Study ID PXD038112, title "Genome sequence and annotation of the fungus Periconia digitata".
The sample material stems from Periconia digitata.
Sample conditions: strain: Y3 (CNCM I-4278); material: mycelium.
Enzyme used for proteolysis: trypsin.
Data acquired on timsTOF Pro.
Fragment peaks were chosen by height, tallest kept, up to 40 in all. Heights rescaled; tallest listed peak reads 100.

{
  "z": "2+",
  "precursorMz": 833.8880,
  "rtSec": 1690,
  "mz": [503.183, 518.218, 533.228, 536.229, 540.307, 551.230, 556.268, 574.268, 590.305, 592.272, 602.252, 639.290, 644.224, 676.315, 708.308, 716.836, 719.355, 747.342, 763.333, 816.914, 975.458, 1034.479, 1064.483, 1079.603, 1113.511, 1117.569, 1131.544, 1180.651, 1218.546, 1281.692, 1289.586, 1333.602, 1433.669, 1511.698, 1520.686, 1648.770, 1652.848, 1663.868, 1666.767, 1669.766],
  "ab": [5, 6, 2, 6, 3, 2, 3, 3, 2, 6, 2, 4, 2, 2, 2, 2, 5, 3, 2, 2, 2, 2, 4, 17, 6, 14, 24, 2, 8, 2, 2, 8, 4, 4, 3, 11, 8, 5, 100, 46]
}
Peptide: FSVDSPDSLENVETK
Est. probability: 90%
Mods: none
Cleavages seen: 7 of 14
Protein: GTP-binding protein RHO3 (PDIGIT_LOCUS9064, A0A9W4XSJ1)
Protein positions: 206-220
Protein's organism: Periconia digitata
Specificity: one end was not made by the enzyme
Residues the ladder does not order: F1-S2, D4-S5, D7-L9, N11-T14
Fragment ions: 590.305 [y_5], 719.355 [y_6], 1034.479 [y_9], 1131.544 [y_10], 1333.602 [y_12], 716.836 [y_13^2], 536.229 [b_5], 1520.686 [b_14], 518.218 [b_5-18], 1666.767 [p]